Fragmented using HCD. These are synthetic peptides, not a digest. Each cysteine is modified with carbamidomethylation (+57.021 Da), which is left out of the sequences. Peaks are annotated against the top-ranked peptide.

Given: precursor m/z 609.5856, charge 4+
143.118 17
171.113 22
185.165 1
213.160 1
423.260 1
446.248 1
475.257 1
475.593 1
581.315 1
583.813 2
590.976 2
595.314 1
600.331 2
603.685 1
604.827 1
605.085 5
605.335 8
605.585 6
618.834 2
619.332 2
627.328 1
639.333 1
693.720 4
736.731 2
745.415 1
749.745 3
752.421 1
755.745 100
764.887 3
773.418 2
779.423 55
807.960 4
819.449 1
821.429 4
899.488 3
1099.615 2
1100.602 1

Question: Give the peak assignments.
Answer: 423.260: y3 +LYK, 639.333: y5 +TD, 752.421: y6 +L, 899.488: y7 +F, 1099.615: y9 +SL, 618.834: y10^2 +H, 693.720: y19^3, 736.731: y20^3 +E, 755.745: y21^3 +G, 779.423: y22^3 +A, 171.113: b2 +VA, 1100.602: b12, 600.331: b13^2 +V, 446.248: b14^3 +H, 475.257: b15^3 +S, 143.118: a2, 605.085: parent-18^4, 605.335: parent-17^4, 185.165: int(LV-28), 213.160: int(LV), 475.593: b15^3 isotope, 605.585: parent-17^4 isotope, 619.332: y10^2 isotope

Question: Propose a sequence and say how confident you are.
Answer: VAGESGLGKSTLVHSLFLTDLYK - 99%